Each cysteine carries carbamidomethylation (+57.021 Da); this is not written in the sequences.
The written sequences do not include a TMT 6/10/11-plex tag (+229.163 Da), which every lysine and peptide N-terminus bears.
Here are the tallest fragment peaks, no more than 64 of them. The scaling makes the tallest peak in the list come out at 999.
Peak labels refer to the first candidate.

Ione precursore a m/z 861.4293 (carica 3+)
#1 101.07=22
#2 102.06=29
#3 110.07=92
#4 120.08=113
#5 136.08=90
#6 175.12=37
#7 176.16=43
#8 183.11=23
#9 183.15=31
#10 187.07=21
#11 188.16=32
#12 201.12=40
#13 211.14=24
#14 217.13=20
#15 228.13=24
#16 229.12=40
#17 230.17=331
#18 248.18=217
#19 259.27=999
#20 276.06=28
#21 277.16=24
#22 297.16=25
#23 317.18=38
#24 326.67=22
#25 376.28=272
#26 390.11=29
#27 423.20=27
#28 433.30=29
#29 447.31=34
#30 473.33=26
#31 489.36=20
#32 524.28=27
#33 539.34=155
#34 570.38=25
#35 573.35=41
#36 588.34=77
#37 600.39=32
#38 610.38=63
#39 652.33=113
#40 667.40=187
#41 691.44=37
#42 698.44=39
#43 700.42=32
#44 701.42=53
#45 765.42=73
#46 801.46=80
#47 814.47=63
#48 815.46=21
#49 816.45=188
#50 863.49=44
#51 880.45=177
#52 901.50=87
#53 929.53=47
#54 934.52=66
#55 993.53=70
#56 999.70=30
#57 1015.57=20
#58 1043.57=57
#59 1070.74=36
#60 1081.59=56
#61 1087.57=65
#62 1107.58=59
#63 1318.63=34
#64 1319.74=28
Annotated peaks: {"imm(Q)": 101.07, "imm(E)": 102.06, "imm(F)": 120.08, "imm(Y)": 136.08, "intact tag": 230.17, "y1": 376.28, "int. NCD": 390.11, "b2": 524.28, "y2": 539.34, "b3-CH4SO": 588.34, "y3": 610.38, "b3": 652.33, "y4": 667.40, "b4-CH4SO": 701.42, "b4": 765.42, "y5": 814.47, "b5-CH4SO": 816.45, "b5": 880.45, "y6": 901.50, "b6-CH4SO": 929.53, "b6": 993.53, "b7-CH4SO": 1043.57, "y8": 1087.57, "b7": 1107.58, "b9-CH4SO": 1318.63}
Leading candidate: M[Oxidation]FQIDLNCDLGESFGAYK 0.99
Calculated monoisotopic mass: 2581.2598 Da
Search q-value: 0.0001
Protein's organism: Bacillus subtilis
Order taken from the database: M1-F2, C8-L10, G11-E12

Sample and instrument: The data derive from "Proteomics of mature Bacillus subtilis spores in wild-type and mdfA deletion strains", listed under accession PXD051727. Taxon: Bacillus subtilis PY79. Experimental condition: strain: PY79; material: mature spores; extract: high pH reversed-phase peptide fraction; fraction: 5. The protease used was trypsin. Which instrument? Orbitrap Fusion.